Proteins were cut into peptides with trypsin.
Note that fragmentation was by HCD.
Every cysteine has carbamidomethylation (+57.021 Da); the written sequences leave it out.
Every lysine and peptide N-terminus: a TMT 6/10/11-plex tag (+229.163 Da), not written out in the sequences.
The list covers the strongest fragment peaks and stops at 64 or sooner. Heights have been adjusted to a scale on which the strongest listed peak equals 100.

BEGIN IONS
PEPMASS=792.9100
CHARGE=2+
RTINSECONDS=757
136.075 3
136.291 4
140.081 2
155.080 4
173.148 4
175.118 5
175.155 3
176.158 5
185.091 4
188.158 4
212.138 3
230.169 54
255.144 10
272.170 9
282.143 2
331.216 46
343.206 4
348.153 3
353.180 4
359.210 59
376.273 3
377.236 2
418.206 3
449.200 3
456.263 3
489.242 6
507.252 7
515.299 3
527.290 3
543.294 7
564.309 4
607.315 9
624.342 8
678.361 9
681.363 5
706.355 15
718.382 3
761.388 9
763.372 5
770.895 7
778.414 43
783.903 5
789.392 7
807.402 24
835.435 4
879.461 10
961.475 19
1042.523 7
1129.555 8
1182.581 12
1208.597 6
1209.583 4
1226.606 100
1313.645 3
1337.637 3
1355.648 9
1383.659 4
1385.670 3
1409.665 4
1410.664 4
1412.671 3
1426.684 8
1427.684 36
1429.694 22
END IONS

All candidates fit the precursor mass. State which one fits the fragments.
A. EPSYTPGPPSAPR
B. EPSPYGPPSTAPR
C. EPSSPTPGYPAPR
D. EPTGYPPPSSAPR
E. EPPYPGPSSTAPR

The peptide is EPSYTPGPPSAPR (A). Ion types: b and y; matched: 18 for A, 10 for B, 10 for C, 8 for D and 8 for E.

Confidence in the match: 0.99
Fragment ions: Y immonium at 136.075, internal-PG at 155.080, y1 at 175.118, internal-PS at 185.091, intact tag at 230.169, y2-17 at 255.144, y2 at 272.170, internal-PPS at 282.143, a1 at 331.216, y3 at 343.206, internal-PSY at 348.153, internal-TPGP at 353.180, b1 at 359.210, internal-PSYT at 449.200, b2 at 456.263, internal-PGPPSA at 507.252, a3 at 515.299, y5 at 527.290, b3 at 543.294, y6-17 at 607.315, y6 at 624.342, a4 at 678.361, y7 at 681.363, b4 at 706.355, y8-17 at 761.388, y8 at 778.414, precursor-18(2+) at 783.903, b5-18 at 789.392, b5 at 807.402, y9 at 879.461, b7 at 961.475, y10 at 1042.523, y11 at 1129.555, y12-18 at 1208.597, y12-17 at 1209.583, y12 at 1226.606, b11 at 1313.645